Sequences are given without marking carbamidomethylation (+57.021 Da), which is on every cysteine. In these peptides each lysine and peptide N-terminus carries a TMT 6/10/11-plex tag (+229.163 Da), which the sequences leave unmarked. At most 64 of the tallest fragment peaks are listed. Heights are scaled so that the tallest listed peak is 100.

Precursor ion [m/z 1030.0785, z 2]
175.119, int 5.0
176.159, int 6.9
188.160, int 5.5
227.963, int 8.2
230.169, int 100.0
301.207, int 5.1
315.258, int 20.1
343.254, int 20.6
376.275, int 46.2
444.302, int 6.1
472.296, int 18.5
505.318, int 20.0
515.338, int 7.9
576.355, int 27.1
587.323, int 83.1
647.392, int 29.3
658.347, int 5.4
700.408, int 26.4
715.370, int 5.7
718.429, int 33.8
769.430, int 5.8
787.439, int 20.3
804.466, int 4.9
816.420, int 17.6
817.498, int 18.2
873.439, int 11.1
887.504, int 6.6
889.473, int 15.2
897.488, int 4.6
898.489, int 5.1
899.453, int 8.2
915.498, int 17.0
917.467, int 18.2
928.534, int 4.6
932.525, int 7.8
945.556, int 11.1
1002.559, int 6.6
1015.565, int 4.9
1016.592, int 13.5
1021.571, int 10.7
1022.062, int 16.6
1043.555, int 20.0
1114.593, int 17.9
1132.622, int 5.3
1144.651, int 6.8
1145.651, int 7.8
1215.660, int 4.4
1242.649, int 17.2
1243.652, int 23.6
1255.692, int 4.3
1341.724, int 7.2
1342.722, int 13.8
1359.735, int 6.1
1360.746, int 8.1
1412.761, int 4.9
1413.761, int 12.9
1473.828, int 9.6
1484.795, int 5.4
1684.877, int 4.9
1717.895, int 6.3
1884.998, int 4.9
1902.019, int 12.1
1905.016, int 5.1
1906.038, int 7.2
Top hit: IEDLSQQAQVAAAEK (prob. 0.99)
Modified residues: only the fixed ones
Mass error: +3.0 ppm
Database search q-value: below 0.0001
Observed mass: 2058.142 Da
Peak assignments:
230.169,intact tag
587.323,b3
376.275,y1
718.429,y5
647.392,y4
576.355,y3
700.408,b4
1243.652,b9 iso1
343.254,b1
787.439,b5
315.258,a1
505.318,y2
1043.555,b7
472.296,b2
817.498,y6
1114.593,b8
1242.649,b9
915.498,b6
1342.722,y11-NH3
1016.592,y8
945.556,y7
1360.746,y11 iso1
1145.651,y9 iso1
1341.724,b10
1144.651,y9
887.504,a6
1359.735,y11
444.302,a2
769.430,b5-H2O
898.489,b6-H2O iso1
1412.761,b11
1015.565,a7
897.488,b6-H2O
928.534,y7-NH3
1255.692,y10-NH3

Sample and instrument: Taxon: Drosophila melanogaster. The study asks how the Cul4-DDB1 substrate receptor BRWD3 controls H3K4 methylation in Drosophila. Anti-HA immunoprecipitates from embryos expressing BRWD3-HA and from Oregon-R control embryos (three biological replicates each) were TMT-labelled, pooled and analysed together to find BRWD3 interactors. Experimental condition: material: embryos; time: 18-24 h after egg laying; extract: anti-HA immunoprecipitation; mixed conditions: BRWD3-HA IP and Oregon-R control IP, 3 replicates each. Proteolysis was carried out with trypsin. The fragmentation method was HCD, and the measurements were made on Orbitrap Fusion.